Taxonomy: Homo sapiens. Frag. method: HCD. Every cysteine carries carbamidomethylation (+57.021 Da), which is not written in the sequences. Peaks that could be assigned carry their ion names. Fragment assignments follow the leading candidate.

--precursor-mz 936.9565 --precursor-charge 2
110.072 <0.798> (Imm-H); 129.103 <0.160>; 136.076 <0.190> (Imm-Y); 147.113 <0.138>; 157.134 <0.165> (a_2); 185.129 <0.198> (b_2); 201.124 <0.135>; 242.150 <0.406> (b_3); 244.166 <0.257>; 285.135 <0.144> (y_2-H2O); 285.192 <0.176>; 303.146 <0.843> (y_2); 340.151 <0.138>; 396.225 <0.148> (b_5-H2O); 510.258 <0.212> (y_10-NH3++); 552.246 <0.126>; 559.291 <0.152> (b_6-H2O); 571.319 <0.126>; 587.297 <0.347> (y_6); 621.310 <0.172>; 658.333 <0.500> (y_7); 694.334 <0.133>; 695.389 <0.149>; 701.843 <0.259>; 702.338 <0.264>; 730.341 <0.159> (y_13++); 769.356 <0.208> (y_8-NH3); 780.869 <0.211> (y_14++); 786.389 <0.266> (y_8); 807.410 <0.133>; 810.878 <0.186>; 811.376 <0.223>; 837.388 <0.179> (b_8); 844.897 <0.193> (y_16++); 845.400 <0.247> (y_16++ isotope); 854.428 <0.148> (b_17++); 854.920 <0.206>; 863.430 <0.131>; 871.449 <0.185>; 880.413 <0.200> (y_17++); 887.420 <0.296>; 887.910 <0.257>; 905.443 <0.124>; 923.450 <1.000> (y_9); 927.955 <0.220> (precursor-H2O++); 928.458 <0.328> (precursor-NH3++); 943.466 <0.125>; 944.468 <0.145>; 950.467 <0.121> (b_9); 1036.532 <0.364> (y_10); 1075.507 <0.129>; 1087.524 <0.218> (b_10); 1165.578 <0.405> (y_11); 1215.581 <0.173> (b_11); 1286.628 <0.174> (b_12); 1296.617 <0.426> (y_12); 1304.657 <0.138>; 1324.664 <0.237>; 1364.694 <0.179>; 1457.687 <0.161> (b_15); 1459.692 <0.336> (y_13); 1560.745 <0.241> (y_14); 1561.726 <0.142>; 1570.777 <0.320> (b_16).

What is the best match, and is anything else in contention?
* LAGATYMEIHQAGGGIHF (confident, 99%)

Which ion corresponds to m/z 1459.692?
m/z: 1459.692 | Ion: y_13 | Description: the last 13 residues (YMEIHQAGGGIHF), charge 1+

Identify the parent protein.
Probable imidazolonepropionase (AMDHD1, Q96NU7), residues 104 to 121.

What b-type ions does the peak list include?
b2, b3, b8, b9, b10, b11, b12, b15, b16 and b17.

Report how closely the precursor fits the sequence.
From the calculated m/z, 936.9567, an error of -0.2 ppm follows.